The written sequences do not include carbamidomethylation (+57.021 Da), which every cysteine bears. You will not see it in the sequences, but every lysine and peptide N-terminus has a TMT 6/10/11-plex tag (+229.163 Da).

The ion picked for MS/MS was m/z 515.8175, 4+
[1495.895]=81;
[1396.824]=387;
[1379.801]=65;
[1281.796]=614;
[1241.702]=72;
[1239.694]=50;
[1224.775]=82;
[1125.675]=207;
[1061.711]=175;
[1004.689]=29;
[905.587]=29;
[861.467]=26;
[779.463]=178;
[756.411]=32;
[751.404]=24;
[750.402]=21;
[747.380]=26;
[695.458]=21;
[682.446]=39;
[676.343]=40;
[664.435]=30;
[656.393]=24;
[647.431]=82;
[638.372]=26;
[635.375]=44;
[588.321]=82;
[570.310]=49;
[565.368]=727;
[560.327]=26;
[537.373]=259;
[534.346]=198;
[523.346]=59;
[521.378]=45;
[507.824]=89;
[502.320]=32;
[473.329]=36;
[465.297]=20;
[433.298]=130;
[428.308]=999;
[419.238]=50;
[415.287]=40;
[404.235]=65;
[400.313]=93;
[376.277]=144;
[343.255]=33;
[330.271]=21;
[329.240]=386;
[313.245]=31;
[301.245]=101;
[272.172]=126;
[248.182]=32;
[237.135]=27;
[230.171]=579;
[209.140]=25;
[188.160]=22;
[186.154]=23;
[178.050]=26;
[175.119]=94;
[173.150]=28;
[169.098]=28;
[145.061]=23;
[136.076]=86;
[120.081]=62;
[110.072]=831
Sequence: VVHVN(deam)GYGKITGK
Confidence in the match: secure, 99%
Other candidates: none in contention
Modified residues: deamidation on N5
Theoretical neutral mass: 2059.2398 Da
Share of listed intensity explained: 79%
Cleavages seen: 12 of 12
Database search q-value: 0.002
Source protein: Dihydrolipoyl dehydrogenase, mitochondrial (DLD, P09622)
Location: 147-159
Taxon: Homo sapiens
Observed mass: 2059.241 Da
Order not shown by the fragments: none
Peak annotations:
[1495.895]=81 "y10";
[1396.824]=387 "y9";
[1379.801]=65 "y9-NH3";
[1281.796]=614 "y8";
[1241.702]=72 "?";
[1239.694]=50 "?";
[1224.775]=82 "y7";
[1125.675]=207 "?";
[1061.711]=175 "y6";
[1004.689]=29 "y5";
[905.587]=29 "?";
[861.467]=26 "?";
[779.463]=178 "b5";
[756.411]=32 "?";
[751.404]=24 "?";
[750.402]=21 "?";
[747.380]=26 "?";
[695.458]=21 "?";
[682.446]=39 "?";
[676.343]=40 "?";
[664.435]=30 "b4";
[656.393]=24 "?";
[647.431]=82 "y4";
[638.372]=26 "?";
[635.375]=44 "internal GYGK";
[588.321]=82 "?";
[570.310]=49 "?";
[565.368]=727 "b3";
[560.327]=26 "?";
[537.373]=259 "a3";
[534.346]=198 "y3";
[523.346]=59 "?";
[521.378]=45 "?";
[507.824]=89 "?";
[502.320]=32 "?";
[473.329]=36 "?";
[465.297]=20 "?";
[433.298]=130 "y2";
[428.308]=999 "b2";
[419.238]=50 "?";
[415.287]=40 "y2-H2O";
[404.235]=65 "?";
[400.313]=93 "a2";
[376.277]=144 "y1";
[343.255]=33 "?";
[330.271]=21 "?";
[329.240]=386 "b1";
[313.245]=31 "?";
[301.245]=101 "a1";
[272.172]=126 "?";
[248.182]=32 "?";
[237.135]=27 "internal VH";
[230.171]=579 "tag ion";
[209.140]=25 "internal VH-CO";
[188.160]=22 "?";
[186.154]=23 "?";
[178.050]=26 "?";
[175.119]=94 "?";
[173.150]=28 "?";
[169.098]=28 "?";
[145.061]=23 "?";
[136.076]=86 "imm(Y)";
[120.081]=62 "?";
[110.072]=831 "imm(H)"

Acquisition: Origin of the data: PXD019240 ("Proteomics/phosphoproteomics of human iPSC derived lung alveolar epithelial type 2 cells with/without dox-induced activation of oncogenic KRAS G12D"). Sample: Homo sapiens. Protein cleavage by trypsin. Mass spectrometer used: Q Exactive HF-X. Peaks come from MaxQuant's processed lists, in which most multiply charged fragments are given as 1+.